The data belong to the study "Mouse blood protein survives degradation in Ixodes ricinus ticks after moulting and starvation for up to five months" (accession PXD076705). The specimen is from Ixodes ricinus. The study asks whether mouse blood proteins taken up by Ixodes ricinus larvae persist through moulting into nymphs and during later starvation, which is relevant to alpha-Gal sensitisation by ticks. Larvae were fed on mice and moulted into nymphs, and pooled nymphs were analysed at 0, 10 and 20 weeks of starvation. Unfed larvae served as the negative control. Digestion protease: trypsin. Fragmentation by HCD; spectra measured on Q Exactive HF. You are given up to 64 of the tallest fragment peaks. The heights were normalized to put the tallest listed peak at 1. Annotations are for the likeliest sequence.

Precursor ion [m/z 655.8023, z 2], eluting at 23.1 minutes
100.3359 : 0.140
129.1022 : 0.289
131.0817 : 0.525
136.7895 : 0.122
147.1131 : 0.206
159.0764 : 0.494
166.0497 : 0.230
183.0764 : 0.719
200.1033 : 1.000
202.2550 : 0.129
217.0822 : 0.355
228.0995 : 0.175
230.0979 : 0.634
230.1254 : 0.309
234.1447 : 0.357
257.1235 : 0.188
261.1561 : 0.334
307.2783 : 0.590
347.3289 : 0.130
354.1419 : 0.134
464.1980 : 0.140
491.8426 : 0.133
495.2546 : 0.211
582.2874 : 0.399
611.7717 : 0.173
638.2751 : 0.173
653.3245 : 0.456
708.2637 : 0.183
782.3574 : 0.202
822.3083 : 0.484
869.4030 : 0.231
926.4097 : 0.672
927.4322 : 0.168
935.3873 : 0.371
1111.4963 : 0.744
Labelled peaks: 147.1131 = y1 +K; 261.1561 = y2 +N; 495.2546 = y4 +SF; 582.2874 = y5 +S; 653.3245 = y6 +A; 782.3574 = y7 +E; 869.4030 = y8 +S; 926.4097 = y9 +G; 1111.4963 = y11 +GQ; 200.1033 = b2 +AQ; 257.1235 = b3 +G; 129.1022 = y1-H2O; 611.7717 = y12-NH3++; 183.0764 = b2-NH3; 131.0817 = int(AS-CO); 159.0764 = int(AS); 217.0822 = int(SE)
ID: AQGQGSEASSFNK, probability 99%
Modifications: none | Formula: C53H83N17O22 | Monoisotopic mass: 1309.5899 Da | Explained intensity: 61% | Cleavages seen: 10 of 12 | Residues the ladder does not order: A1-Q2, S10-F11